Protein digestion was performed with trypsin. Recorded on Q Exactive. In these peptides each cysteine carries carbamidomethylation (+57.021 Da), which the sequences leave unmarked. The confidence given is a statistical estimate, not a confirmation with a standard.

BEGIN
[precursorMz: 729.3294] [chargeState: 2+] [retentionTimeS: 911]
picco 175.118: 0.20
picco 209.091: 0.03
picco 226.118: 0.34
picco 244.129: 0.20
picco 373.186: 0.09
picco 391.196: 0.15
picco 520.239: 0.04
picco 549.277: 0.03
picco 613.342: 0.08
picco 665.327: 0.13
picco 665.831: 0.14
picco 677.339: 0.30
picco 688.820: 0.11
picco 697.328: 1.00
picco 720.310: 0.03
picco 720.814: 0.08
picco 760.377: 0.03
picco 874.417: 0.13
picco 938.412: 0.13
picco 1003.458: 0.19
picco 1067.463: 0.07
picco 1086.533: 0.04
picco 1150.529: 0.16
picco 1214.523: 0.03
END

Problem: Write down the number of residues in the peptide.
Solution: 12 residues long.

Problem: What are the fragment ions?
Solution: 175.118 is y1, 226.118 is b2-H2O, 244.129 is b2, 373.186 is b3-H2O, 391.196 is b3, 520.239 is b4, 549.277 is y4, 613.342 is y6-CH4SO, 677.339 is y6, 697.328 is prec-CH4SO++, 720.310 is prec-H2O++, 720.814 is prec-NH3++, 760.377 is y7-CH4SO, 874.417 is y8-CH4SO, 938.412 is y8, 1003.458 is y9-CH4SO, 1067.463 is y9, 1150.529 is y10-CH4SO, 1214.523 is y10

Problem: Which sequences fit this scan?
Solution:
* DKFENM(ox)GAQM(ox)VR (99%)

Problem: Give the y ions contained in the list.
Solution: y1, y4, y6, y8, y9 and y10.

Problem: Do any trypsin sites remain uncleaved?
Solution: Number missed: 1, directly after K2.

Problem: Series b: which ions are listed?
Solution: b2, b3 and b4.